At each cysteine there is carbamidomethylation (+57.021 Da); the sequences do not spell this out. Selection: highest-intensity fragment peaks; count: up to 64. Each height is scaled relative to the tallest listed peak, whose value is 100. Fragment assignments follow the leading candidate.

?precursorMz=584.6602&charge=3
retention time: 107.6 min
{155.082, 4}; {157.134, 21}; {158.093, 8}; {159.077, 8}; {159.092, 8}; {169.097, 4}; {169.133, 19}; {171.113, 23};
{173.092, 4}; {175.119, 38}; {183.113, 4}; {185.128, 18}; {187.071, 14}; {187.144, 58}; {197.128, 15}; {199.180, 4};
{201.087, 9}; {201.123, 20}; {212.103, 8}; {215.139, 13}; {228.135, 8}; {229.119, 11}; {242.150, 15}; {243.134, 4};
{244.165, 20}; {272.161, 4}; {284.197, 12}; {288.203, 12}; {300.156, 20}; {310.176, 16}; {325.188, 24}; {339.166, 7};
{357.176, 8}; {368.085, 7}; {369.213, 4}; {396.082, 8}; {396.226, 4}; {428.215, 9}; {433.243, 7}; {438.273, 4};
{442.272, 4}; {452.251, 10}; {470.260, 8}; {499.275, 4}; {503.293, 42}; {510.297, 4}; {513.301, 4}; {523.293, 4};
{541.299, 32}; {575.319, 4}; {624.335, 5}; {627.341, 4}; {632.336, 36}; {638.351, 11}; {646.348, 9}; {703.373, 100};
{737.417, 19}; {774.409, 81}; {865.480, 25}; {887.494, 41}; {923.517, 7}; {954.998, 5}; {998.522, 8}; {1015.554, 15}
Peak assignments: 175.12 y1 | 288.20 y2 | 503.29 y4 | 632.34 y5 | 703.37 y6 | 774.41 y7 | 887.49 y8 | 1015.55 y9 | 171.11 b2 | 284.20 b3 | 470.26 b5 | 541.30 b6 | 638.35 b7 | 737.42 b8 | 865.48 b9 | 158.09 y1-NH3 | 998.52 y9-NH3 | 499.28 y9-H2O^2 | 452.25 b5-H2O | 523.29 b6-H2O | 513.30 a6 | 157.13 internal LA-CO | 159.08 internal AD-CO | 169.10 internal AP | 169.13 internal PV-CO | 173.09 internal AE-CO | 185.13 internal LA | 187.07 internal AD | 197.13 internal PV | 201.09 internal AE | 228.14 internal VQ | 242.15 internal QL | 300.16 internal LAD | 325.19 internal PVQ | 357.18 internal GLAD | 396.23 internal APVQ | 438.27 internal PVQL
Peptide call: LGLADAPVQLAAETNLR - secure, 99%
Chemical formula: C76H130N22O25
Calculated mass: 1750.9577 Da
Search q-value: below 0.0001
Protein match: DNA repair protein RadA (radA, Q5LQ22)
Observed mass: 1750.959 Da
Order taken from the database: L1-G2, A4-D5, T14-N15

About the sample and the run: The study's record names Alteromonas macleodii and Ruegeria pomeroyi DSS-3. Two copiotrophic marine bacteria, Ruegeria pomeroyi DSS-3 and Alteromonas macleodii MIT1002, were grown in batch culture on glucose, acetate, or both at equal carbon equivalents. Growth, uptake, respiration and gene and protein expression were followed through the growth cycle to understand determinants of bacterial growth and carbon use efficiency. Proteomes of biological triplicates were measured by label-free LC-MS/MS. Recorded for this sample: strain: DSS-3; material: cells; medium: acetate. Enzymatic digestion was performed using trypsin. The instrument used was Orbitrap Fusion.